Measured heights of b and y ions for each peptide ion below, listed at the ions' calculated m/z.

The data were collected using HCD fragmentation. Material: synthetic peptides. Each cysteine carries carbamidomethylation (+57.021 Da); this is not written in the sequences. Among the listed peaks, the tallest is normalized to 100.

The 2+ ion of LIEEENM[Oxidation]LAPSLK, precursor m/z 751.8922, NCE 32
147.1128	6	y1
227.1754	31	b2
260.1969	8	y2
347.2289	7	y3
356.2180	7	b3
388.2227	1	y7^2
444.2816	100	y4
485.2606	2	b4
509.7655	1	y9^2
515.3188	25	y5
574.2868	1	y10^2
614.3032	1	b5
628.4028	9	y6
638.8081	1	y11^2
695.3502	1	y12^2
728.3461	1	b6
775.4382	3	y7
875.3815	2	b7
889.4811	6	y8
988.4656	1	b8
1018.5237	5	y9
1059.5027	1	b9
1147.5664	7	y10
1276.6089	13	y11
1389.6930	1	y12

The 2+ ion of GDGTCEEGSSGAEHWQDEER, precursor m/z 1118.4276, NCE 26
175.1190	6	y1
304.1616	9	y2
433.2041	16	y3
548.2311	7	y4
620.1981	2	b6
676.2897	14	y5
749.2407	6	b7
808.8322	4	y14^2
862.3690	17	y6
873.3535	1	y15^2
893.2941	2	b9
953.3688	9	y16^2
980.3262	1	b10
999.4279	19	y7
1003.8927	3	y17^2
1032.4034	100	y18^2
1108.3848	1	b12
1128.4705	7	y8
1199.5076	2	y9
1237.4274	6	b13
1256.5291	9	y10
1343.5610	8	y11
1374.4862	9	b14
1430.5931	2	y12
1487.6146	9	y13
1560.5656	2	b15
1616.6572	2	y14
1803.6511	2	b17

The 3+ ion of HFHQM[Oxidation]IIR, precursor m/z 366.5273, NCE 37
175.1190	98	y1
211.6004	27	b3^2
275.6297	27	b4^2
285.1346	100	b2
288.2030	59	y2
349.1474	2	b5^2
401.2871	56	y3
407.2236	2	y6^2
422.1935	15	b3
550.2521	2	b4
676.3810	2	y5

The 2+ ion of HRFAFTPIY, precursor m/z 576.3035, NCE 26
182.0812	32	y1
294.1673	7	b2
295.1652	11	y2
380.6981	24	b6^2
392.2180	72	y3
429.2245	75	b7^2
441.2357	2	b3
485.7665	92	b8^2
493.2657	12	y4
512.2728	5	b4
659.3412	22	b5
760.3889	100	b6
858.4396	3	y7
970.5258	35	b8
1014.5407	2	y8

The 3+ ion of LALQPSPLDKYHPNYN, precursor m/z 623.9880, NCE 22
133.0608	2	y1
185.1284	22	b2
296.1241	1	y2
298.2125	9	b3
410.1670	1	y3
426.2711	8	b4
468.2221	1	y7^2
507.2198	11	y4
523.3239	1	b5
525.7356	1	y8^2
610.3559	1	b6
630.8040	10	y10^2
644.2787	1	y5
674.3200	3	y11^2
682.3721	1	b12^2
722.8464	100	y12^2
786.8757	9	y13^2
807.3420	1	y6
843.4177	21	y14^2
869.4516	2	b15^2
878.9363	12	y15^2
935.4370	1	y7
1050.4640	1	y8
1163.5480	1	y9
1226.6780	1	b11
1260.6007	2	y10
1347.6328	1	y11
1444.6855	3	y12

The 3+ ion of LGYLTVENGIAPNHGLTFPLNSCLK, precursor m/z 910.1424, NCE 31
147.1128	8	y1
171.1128	16	b2
260.1969	9	y2
334.1761	100	b3
416.2233	2	y7^2
420.2275	8	y3
447.2602	10	b4
507.2596	13	y4
548.3079	7	b5
621.3025	10	y5
647.3763	2	b6
693.8635	14	y12^2
734.3865	4	y6
750.8850	3	y13^2
776.4189	2	b7
799.4114	38	y14^2
831.4393	50	y7
834.9299	33	y15^2
891.4720	5	y16^2
919.9827	18	y17^2
947.4833	3	b9
977.0042	19	y18^2
978.5077	15	y8
1041.5255	31	y19^2
1079.5554	14	y9
1091.0597	23	y20^2
1141.5835	42	y21^2
1192.6394	6	y10
1198.1256	10	y22^2
1249.6609	14	y11
1279.6572	3	y23^2
1308.1680	3	y24^2
1386.7198	4	y12
1597.8156	14	y14
1668.8527	5	y15

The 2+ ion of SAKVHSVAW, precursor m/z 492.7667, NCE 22
159.0764	9	b2
205.0972	68	y1
276.1343	78	y2
287.1714	2	b3
305.6690	3	b6^2
355.2032	16	b7^2
375.2027	3	y3
386.2398	8	b4
390.7218	100	b8^2
413.7321	18	y7^2
449.2507	6	y8^2
462.2347	11	y4
523.2987	26	b5
599.2936	11	y5
610.3307	8	b6
698.3621	9	y6
709.3992	58	b7
780.4363	69	b8
826.4570	12	y7

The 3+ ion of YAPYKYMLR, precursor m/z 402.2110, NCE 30
175.1190	41	y1
235.1077	26	b2
288.2030	15	y2
355.7045	14	y5^2
419.2435	22	y3
437.2362	21	y6^2
485.7626	40	y7^2
582.3068	94	y4
710.4018	100	y5
873.4651	64	y6

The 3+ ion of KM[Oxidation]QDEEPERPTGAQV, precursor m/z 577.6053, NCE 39
118.0863	100	y1
246.1448	10	y2
260.1152	1	b4^2
276.1376	26	b2
324.6365	3	b5^2
404.1962	8	b3
477.7538	1	y9^2
519.2231	30	b4
572.3038	1	y6
580.2560	11	b9^2
628.7824	1	b10^2
648.2657	24	b5
679.3063	6	b11^2
707.8170	32	b12^2
728.4050	4	y7
743.3356	27	b13^2
777.3083	16	b6
807.3649	6	b14^2
857.4476	2	y8
954.5003	11	y9
1003.4037	2	b8

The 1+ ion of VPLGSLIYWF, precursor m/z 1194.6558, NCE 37
166.0863	14	y1
197.1284	100	b2
310.2125	19	b3
352.1656	8	y2
367.2340	31	b4
454.2660	43	b5
567.3501	37	b6
680.4341	13	b7

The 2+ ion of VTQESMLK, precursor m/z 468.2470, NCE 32
147.1128	28	y1
201.1234	39	b2
260.1969	23	y2
368.1889	4	y6^2
391.2374	13	y3
418.7128	14	y7^2
478.2694	33	y4
607.3120	55	y5
735.3705	86	y6
789.3811	2	b7
836.4182	100	y7

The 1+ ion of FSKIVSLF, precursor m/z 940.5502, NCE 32
363.2027	52	b3
476.2867	100	b4
575.3552	59	b5
662.3872	29	b6
775.4713	23	b7

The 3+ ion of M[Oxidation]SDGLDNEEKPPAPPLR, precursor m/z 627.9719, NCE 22
175.1190	3	y1
235.0747	31	b2
241.6579	2	y4^2
325.7029	6	y6^2
350.1017	14	b3
374.2292	100	y7^2
407.1231	4	b4
438.2767	13	y8^2
482.3085	17	y4
502.7980	8	y9^2
520.2072	9	b5
567.3193	4	y10^2
616.7586	10	b11^2
624.3408	25	y11^2
635.2341	6	b6
650.3984	24	y6
681.8542	45	y12^2
700.8035	5	b13^2
738.3963	8	y13^2
747.4512	44	y7
749.2770	3	b7
766.9070	45	y14^2
824.4205	69	y15^2
867.9365	33	y16^2
878.3196	6	b8
1007.3622	13	b9
1135.4572	15	b10

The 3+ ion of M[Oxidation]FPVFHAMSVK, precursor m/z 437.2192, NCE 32
147.1128	96	y1
246.1812	18	y2
295.1111	15	b2
333.2133	31	y3
336.6785	41	y6^2
410.2127	36	y7^2
459.7469	26	y8^2
464.2537	39	y4
508.2733	69	y9^2
535.2908	87	y5
581.8075	6	y10^2
638.3007	9	b5
672.3497	61	y6
819.4182	100	y7
918.4866	29	y8